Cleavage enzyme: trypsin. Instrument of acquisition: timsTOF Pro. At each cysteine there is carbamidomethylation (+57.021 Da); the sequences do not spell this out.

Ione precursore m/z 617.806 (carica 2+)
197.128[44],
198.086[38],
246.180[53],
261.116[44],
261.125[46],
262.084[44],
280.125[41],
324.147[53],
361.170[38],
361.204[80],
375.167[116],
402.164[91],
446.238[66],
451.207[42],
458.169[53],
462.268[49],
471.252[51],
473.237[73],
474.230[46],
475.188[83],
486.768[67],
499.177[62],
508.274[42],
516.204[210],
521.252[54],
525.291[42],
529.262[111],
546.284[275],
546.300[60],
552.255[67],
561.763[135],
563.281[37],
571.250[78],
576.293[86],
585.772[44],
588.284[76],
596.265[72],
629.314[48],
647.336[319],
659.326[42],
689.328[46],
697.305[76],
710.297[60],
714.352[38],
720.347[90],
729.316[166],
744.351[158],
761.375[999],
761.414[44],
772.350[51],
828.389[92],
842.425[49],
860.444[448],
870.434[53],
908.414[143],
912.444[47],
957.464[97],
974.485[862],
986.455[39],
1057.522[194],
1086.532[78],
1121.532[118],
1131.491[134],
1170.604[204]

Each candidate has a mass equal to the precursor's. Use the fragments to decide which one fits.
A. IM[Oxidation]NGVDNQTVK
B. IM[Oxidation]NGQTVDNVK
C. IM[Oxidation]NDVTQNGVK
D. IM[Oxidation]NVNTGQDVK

It's D: IM[Oxidation]NVNTGQDVK.

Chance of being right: 99%
Identified fragments: y2 = 246.18 | y3 = 361.20 | y5 = 546.28 | y6 = 647.34 | y7 = 761.38 | y8 = 860.44 | y9 = 974.49 | y10 = 1121.53 | b2 = 261.13 | b3 = 375.17 | b4 = 474.23 | b5 = 588.28 | b6 = 689.33 | y4-H2O = 471.25 | y5-NH3 = 529.26 | y6-H2O = 629.31 | y7-NH3 = 744.35 | y8-H2O = 842.43 | y9-NH3 = 957.46 | y10-CH4SO = 1057.52 | y10-H2O^2 = 552.26 | b2-CH4SO = 197.13 | b5-NH3 = 571.25 | b7-NH3 = 729.32 | a4 = 446.24 | internal M[Oxidation]N = 262.08